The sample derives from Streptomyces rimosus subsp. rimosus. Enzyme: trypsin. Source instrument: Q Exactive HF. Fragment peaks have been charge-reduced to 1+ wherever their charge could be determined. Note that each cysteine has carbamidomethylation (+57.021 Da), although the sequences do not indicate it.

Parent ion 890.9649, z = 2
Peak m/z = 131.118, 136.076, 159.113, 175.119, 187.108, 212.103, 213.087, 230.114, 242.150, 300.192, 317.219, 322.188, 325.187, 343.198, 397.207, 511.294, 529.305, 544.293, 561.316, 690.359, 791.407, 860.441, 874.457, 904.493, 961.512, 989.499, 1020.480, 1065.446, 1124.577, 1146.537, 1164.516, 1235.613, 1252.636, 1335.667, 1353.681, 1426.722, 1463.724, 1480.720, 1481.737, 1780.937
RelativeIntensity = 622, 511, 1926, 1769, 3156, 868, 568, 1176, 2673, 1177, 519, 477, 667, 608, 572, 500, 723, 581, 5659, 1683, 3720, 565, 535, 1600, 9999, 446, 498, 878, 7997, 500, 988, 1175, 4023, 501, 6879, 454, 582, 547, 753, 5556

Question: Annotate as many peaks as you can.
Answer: immonium Y at 136.076, a2+ at 159.113, y1+ at 175.119, b2+ at 187.108, int QT-H2O at 212.103, int QT at 230.114, int LQ at 242.150, b3+ at 300.192, y2+ at 322.188, int LQT-H2O at 325.187, int LQT at 343.198, b5-H2O+ at 511.294, y5-NH3+ at 544.293, y5+ at 561.316, y6+ at 690.359, y7+ at 791.407, y8+ at 904.493, y9+ at 961.512, y10+ at 1124.577, y11-NH3+ at 1235.613, y11+ at 1252.636, y12-H2O+ at 1335.667, y12+ at 1353.681, y13-H2O+ at 1463.724, y13+ at 1481.737, parent+ at 1780.937

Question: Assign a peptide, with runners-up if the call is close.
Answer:
1. SVLQTQYGLTEPAAFR [confident]

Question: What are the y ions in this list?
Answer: y1, y2, y5, y6, y7, y8, y9, y10, y11, y12 and y13.

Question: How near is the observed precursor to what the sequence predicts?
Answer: The theoretical value, m/z 890.9651, yields a relative error of -0.2 ppm.

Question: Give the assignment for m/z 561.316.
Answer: Ion: y5+. m/z: 561.316. Corresponds to the last 5 residues (PAAFR), charge 1+.